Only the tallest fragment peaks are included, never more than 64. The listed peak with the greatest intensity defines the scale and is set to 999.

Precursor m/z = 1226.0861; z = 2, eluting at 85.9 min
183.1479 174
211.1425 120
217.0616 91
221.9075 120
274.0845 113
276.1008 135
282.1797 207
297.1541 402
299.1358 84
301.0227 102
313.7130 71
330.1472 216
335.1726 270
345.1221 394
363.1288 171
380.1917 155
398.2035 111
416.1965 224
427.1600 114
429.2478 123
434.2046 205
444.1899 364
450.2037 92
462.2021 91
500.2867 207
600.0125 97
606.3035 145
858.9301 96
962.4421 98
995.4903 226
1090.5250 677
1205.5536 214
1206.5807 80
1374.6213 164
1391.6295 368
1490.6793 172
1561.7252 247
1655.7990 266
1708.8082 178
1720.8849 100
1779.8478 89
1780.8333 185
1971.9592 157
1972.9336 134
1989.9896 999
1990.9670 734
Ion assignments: 335.1726 is y3 +GMK, 450.2037 is y4 +N[+0.9840], 606.3035 is y5 +R, 1090.5250 is y10, 1205.5536 is y11 +D, 1391.6295 is y12 +W, 1490.6793 is y13 +V, 1561.7252 is y14 +A, 1708.8082 is y15 +F, 1779.8478 is y16 +A, 1989.9896 is y18 +PI, 995.4903 is y18(2+), 276.1008 is b3 +AGM[+15.9949], 363.1288 is b4 +S, 462.2021 is b5 +V, 1374.6213 is y12-17, 1971.9592 is y18-18, 1972.9336 is y18-17, 299.1358 is b4-64, 345.1221 is b4-18, 398.2035 is b5-64, 444.1899 is b5-18, 434.2046 is a5, 183.1479 is PI-28 internal, 211.1425 is PI internal, 282.1797 is PIA internal, 429.2478 is PIAF internal, 500.2867 is PIAFA internal
ID: AGM[+15.9949]SVPIAFAVWDGANIERN[+0.9840]GMK
Assignment confidence: firm, 98%
Molecular formula: C107H167N29O33S2; Monoisotopic mass: 2450.1723 Da; Matched intensity: 67%; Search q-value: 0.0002; From protein: Putative Nitrite oxidoreductase, membrane subunit (NITMOv2_3624, A0A0K2GGE5); Location: 284-306; Species: Nitrospira moscoviensis; Order not shown by the fragments: A1-M3, P6-I7, G14-E18, G21-K23

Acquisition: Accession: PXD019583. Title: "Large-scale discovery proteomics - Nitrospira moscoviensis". Organism(s): Nitrospira moscoviensis. The sample: run type: fraction series; strain: M-1; genome: NZ_CP011801.1; material: cells; medium: NOB mineral salts medium with nitrite; setting: membrane bioreactor, steady state; extract: soluble protein fraction, high pH reversed-phase fractionated; fraction: high pH fraction 6. For digestion, trypsin was used. Instrument used: Q Exactive.